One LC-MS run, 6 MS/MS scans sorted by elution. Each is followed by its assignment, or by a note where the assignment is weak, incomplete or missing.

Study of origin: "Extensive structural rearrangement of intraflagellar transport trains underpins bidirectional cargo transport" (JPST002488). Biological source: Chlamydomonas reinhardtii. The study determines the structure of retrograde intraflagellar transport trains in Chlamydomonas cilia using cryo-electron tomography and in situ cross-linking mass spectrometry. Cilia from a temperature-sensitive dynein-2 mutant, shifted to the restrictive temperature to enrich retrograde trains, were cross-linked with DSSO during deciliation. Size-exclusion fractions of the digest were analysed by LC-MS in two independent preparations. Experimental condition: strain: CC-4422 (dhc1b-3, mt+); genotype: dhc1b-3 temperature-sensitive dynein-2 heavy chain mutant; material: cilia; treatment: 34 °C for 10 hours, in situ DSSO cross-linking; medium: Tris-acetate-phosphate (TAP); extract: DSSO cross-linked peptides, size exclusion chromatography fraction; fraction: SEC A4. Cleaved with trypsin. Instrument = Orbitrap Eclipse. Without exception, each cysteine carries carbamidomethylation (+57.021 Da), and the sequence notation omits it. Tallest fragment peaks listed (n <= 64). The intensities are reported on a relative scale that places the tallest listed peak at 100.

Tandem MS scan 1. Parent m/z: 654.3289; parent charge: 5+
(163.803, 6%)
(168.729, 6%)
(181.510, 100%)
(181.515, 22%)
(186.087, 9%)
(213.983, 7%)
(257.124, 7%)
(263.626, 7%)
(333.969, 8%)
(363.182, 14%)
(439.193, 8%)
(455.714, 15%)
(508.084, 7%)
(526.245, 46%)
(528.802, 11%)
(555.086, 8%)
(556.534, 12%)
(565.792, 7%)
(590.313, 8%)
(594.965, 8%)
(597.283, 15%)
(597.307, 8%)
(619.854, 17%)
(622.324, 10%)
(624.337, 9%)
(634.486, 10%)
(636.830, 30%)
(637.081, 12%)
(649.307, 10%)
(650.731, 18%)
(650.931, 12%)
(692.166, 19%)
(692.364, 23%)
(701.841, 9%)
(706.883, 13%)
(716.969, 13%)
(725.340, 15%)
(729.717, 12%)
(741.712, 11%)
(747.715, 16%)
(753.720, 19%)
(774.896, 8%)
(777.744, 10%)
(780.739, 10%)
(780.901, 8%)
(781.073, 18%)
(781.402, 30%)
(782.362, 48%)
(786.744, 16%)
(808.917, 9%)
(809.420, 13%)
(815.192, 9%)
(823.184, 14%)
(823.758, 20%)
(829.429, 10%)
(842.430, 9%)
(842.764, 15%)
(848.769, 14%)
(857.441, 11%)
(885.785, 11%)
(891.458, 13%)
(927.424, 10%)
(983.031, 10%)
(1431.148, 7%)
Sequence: QQQALPLLHMHQVGPPHTSSAVQGAGAYGMR
Probability correct: 0.90
Could also be: none close
Theoretical neutral mass: 3266.6190 Da
Assignments:
mz,ion
782.362,y8
526.245,y4
753.720,b21^3+
650.731,p-H2O^5+
786.744,b22^3+
725.340,y7
455.714,y9^2+
597.283,y5
363.182,y3
650.931,p-NH3^5+
829.429,b23^3+
186.087,internal-GAG
439.193,b4-NH3
263.626,y4^2+
257.124,b2

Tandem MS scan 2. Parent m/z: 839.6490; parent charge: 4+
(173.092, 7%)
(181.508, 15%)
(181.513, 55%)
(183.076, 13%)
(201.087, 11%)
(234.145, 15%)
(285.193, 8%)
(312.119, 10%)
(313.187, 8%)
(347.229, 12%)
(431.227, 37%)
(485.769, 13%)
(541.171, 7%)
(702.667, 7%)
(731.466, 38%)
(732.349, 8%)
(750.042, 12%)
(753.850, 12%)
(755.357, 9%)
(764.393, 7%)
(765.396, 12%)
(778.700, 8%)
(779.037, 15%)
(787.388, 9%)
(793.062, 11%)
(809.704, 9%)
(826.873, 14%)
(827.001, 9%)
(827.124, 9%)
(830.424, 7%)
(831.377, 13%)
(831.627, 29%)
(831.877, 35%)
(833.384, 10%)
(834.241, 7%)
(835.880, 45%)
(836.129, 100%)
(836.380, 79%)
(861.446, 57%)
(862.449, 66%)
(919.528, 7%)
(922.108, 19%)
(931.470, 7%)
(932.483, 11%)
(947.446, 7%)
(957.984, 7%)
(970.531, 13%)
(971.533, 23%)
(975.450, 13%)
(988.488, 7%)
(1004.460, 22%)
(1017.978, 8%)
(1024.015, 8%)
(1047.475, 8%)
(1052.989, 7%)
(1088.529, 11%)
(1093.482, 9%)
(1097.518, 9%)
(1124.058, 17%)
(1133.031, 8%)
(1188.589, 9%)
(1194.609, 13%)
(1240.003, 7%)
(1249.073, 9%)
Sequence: AAGLPLDTSPPPSDSHMFAASAACAAPPAAGSAYK
Probability correct: 0.60
Could also be: none close
Assignments:
mz,ion
861.446,y9
431.227,y9^2+
975.450,y20^2+
932.483,y10
285.193,a4
732.349,y16^2+
313.187,b4
764.393,y8

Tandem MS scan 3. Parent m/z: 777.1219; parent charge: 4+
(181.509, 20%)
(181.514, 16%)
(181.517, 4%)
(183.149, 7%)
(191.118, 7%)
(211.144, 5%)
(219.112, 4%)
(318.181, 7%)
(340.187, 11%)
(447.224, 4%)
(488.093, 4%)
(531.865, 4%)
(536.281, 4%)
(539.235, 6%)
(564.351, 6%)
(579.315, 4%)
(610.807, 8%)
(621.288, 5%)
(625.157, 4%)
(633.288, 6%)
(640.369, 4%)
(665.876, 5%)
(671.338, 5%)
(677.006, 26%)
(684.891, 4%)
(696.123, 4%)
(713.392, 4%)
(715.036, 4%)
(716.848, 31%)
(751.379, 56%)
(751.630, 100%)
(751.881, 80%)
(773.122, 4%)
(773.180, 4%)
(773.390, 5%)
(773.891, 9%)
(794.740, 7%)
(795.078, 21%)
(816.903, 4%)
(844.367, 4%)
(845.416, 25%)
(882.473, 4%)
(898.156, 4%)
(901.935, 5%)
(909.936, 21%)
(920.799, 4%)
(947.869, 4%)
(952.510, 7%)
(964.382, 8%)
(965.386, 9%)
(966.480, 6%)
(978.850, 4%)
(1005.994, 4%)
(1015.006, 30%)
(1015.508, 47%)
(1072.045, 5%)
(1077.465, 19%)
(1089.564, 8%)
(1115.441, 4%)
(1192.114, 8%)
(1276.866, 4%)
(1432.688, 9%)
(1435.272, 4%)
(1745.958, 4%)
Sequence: AFVEGEGGGCLPLEGSIPDMHATTDLYLR
Probability correct: 0.99
Could also be: none close
Theoretical neutral mass: 3104.4583 Da
Assignments:
mz,ion
1015.508,y18^2+ iso1
716.848,y12^2+
1015.006,y18^2+
677.006,y18^3+
845.416,y15^2+
909.936,y16^2+
1077.465,b11
340.187,internal-PLE
1432.688,y12
965.386,b10 iso1
964.382,b10
610.807,y10^2+
1089.564,y9
191.118,a2
952.510,y8
318.181,b3
564.351,y4
966.480,y17^2+
633.288,b6
773.390,y13^2+
816.903,y14^2+
219.112,b2
1005.994,y18-H2O^2+
447.224,b4
536.281,y9-H2O^2+

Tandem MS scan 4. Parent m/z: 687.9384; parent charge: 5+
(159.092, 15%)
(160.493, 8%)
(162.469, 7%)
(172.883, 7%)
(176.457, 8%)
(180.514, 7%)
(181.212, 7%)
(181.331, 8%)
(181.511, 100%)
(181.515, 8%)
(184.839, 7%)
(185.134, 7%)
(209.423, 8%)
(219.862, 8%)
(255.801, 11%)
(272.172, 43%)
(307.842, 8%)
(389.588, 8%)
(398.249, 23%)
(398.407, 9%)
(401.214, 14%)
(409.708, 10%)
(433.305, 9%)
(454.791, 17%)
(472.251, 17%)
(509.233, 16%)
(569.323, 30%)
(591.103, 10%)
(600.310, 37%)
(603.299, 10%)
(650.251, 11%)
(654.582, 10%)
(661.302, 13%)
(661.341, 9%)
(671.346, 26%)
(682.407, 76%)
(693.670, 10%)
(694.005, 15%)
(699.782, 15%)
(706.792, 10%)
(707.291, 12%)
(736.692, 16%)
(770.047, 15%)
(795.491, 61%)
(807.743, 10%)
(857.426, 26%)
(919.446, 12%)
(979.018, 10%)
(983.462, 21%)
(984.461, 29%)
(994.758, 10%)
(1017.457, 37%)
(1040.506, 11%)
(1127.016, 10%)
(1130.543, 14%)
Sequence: RMAPLLLLGACSGHDEDELQVLCWAQAEPR
Probability correct: 0.90
Could also be: none close
Theoretical neutral mass: 3434.6534 Da
Assignments:
mz,ion
682.407,b6
795.491,b7
272.172,y2
1017.457,y8
600.310,y5
569.323,b5
671.346,y6
857.426,y7
398.249,b7^2+
983.462,b18^2+
472.251,y4
454.791,b8^2+
509.233,y8^2+
694.005,b19^3+ iso1
159.092,Imm-W
401.214,y3
1130.543,y9
693.670,b19^3+

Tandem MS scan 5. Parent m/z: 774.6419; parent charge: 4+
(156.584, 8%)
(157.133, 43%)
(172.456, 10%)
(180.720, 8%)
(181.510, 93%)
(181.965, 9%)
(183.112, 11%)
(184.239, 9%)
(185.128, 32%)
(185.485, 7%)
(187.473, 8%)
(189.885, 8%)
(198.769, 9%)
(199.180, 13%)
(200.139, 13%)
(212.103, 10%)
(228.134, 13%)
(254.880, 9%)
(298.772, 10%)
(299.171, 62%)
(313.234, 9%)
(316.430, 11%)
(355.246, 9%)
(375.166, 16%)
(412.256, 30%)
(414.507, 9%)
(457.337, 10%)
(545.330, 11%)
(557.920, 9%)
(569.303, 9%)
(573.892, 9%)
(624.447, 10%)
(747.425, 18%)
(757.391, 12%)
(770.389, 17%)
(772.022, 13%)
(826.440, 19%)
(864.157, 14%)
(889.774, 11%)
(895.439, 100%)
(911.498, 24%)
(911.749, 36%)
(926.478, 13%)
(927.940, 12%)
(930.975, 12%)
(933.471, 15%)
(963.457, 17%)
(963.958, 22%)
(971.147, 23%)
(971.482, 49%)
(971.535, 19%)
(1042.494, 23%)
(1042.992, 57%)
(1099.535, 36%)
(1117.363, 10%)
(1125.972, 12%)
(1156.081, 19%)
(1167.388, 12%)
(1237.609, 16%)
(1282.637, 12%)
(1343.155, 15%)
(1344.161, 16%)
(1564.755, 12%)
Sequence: ALNLPNYLLSAACYAGHEHVVEWALQR
Probability correct: 0.90
Could also be: none close
Theoretical neutral mass: 3094.5447 Da
Assignments:
mz,ion
895.439,y23^3+
299.171,b3
971.482,y25^3+ iso1
157.133,a2
185.128,b2
412.256,b4
1042.494,y18^2+
971.147,y25^3+
963.958,y16^2+ iso1
770.389,p-NH3^4+
963.457,y16^2+
375.166,internal-PNY
757.391,y13-H2O^2+
927.940,y15^2+

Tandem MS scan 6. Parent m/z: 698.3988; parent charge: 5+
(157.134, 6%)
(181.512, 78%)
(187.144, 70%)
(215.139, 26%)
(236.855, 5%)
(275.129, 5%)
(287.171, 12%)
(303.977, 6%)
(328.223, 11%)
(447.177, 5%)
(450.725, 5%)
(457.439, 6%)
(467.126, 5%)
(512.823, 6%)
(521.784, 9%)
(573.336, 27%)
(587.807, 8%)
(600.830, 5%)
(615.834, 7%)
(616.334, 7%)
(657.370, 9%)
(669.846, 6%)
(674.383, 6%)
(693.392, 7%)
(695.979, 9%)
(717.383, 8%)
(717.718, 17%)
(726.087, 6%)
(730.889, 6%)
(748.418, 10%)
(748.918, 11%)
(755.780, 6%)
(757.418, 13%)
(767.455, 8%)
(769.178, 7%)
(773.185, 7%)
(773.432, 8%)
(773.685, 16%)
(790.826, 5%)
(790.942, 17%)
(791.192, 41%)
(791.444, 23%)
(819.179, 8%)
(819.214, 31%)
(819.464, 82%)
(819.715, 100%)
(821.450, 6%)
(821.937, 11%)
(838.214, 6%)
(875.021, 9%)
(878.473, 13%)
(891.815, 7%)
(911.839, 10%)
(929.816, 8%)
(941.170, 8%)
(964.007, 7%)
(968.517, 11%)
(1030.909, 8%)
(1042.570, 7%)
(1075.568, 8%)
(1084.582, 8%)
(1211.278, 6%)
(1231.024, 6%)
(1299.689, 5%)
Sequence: TILAVEKPLVQQKLDAVEQALNRGLAELNWK
Probability correct: 0.90
Could also be: none close
Theoretical neutral mass: 3486.9562 Da
Assignments:
mz,ion
187.144,a2
215.139,b2
328.223,b3
911.839,y24^3+
657.370,y11^2+
964.007,y17^2+
600.830,y10^2+